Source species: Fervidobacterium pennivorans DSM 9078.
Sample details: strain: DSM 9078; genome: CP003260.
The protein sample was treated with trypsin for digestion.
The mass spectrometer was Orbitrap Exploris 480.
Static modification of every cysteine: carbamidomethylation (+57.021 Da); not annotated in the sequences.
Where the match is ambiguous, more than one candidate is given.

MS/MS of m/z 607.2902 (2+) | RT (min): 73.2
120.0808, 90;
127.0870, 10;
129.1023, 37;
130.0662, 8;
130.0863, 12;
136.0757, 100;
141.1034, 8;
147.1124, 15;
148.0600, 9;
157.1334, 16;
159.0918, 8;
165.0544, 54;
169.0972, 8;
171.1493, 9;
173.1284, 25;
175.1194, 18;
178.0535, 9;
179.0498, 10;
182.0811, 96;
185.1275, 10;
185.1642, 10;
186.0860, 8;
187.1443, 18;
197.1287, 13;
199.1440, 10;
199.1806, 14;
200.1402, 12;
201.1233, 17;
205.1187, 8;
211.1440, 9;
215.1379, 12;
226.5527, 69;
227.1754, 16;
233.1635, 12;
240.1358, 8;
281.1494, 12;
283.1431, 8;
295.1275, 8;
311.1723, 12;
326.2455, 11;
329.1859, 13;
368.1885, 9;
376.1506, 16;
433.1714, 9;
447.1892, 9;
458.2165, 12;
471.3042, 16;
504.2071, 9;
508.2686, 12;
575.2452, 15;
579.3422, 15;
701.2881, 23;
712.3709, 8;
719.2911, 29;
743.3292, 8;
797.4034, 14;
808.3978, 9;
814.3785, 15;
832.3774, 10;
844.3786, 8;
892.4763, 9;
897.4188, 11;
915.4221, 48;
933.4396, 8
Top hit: APYDGAGSLTVY
Est. probability: 0.99
PTMs: none
Formula: C55H80N12O19
Error: -0.3 ppm
Backbone bonds with an ion: 8 of 11
From protein: Uncharacterized protein (Ferpe_1343, H9UD27)
Position in protein: 301-312
Protein's organism: Fervidobacterium pennivorans
Precursor neutral mass: 1212.566 Da
Residues the ladder does not order: A1-P2, Y3-D4, G7-S8
Peaks accounted for: immonium Y (136.0757) | a2 (141.1034) | b2 (169.0972) | y1 (182.0811) | internal-GAG (186.0860) | y2 (281.1494) | internal-PYD (376.1506) | internal-PYDG (433.1714) | b4 (447.1892) | b5 (504.2071) | b6 (575.2452) | b8-H2O (701.2881) | b8 (719.2911) | b9-H2O (814.3785) | b9 (832.3774) | b10-H2O (915.4221) | b10 (933.4396)